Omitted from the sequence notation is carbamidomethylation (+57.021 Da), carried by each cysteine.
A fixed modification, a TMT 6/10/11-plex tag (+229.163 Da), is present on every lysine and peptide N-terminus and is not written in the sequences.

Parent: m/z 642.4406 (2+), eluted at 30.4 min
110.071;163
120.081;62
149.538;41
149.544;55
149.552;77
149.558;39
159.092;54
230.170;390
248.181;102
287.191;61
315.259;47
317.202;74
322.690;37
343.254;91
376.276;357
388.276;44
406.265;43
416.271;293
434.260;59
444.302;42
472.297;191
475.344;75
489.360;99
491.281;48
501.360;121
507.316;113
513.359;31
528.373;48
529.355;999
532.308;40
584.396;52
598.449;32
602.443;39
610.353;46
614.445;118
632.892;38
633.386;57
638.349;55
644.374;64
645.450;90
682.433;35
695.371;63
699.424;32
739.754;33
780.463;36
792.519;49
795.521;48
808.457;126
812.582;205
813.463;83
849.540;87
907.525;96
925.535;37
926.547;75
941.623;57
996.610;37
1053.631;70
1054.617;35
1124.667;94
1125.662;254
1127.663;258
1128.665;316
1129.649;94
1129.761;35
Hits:
1) IEPILLK, 0.30
2) LEPILLK, 0.30
3) LEPLLLK, 0.30
Mass alone cannot separate the I and L versions.
Fragment matches (best match): whole tag at 230.170; a1+ at 315.259; b1+ at 343.254; y1+ at 376.276; a2+ at 444.302; b2+ at 472.297; y2+ at 489.360; y3+ at 602.443; b4+ at 682.433; b5+ at 795.521; y5+ at 812.582; y6+ at 941.623
Probably co-isolated: GFGFGLVK [z=2] - b2+ at 434.260; y2+ at 475.344; b3+ at 491.281; b4+ at 638.349; y4+ at 645.450; b5+ at 695.371; y5+ at 792.519; b6+ at 808.457; y6+ at 849.540; b7+ at 907.525; y7+ at 996.610

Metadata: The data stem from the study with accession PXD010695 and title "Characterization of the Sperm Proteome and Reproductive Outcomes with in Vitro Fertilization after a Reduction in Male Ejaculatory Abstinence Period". Organism of origin: Homo sapiens. Sample conditions: material: sperm from semen; clinical group: normal. The digesting enzyme was trypsin. The mass spectrometer used was Orbitrap Fusion, with HCD as the fragmentation method.